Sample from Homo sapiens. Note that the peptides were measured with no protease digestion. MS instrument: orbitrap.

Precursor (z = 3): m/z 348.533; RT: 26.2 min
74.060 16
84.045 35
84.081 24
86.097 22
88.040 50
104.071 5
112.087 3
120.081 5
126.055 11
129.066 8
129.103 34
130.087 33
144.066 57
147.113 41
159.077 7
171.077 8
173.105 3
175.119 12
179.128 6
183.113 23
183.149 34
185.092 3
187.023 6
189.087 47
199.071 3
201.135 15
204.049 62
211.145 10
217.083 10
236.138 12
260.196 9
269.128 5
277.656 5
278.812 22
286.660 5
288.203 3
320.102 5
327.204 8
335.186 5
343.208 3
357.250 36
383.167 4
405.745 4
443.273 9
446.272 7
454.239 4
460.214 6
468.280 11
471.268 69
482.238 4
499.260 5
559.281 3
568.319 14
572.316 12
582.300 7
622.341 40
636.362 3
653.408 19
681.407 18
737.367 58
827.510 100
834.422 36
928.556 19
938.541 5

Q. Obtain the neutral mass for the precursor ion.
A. 1042.577 Da. Working: subtract the proton mass 1.00728 from the m/z, then multiply by 3.

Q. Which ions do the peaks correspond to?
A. y1 at 147.11, y1²⁺ at 74.06, y2 at 260.20, y3 at 357.25, y3²⁺ at 179.13, y7 at 827.51, y8 at 928.56, b2 at 217.08, b4 at 460.21, b5 at 559.28, y1-H2O at 129.10, y1-NH3 at 130.09, y4-NH3 at 468.28, y7-NH3²⁺ at 405.75, b2-H2O at 199.07, a1 at 88.04, a2 at 189.09, int(SRV) at 343.21, int(SRVQ) at 471.27, imm. Q-NH3 at 84.05, imm. K-NH3 at 84.08, imm. L/I at 86.10, imm. R-NH3 at 112.09

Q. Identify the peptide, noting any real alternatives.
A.
  DTSRVQPIK, 99%

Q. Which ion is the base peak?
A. That's y7 at m/z 827.510, in other words the last 7 residues (SRVQPIK), charge 1+.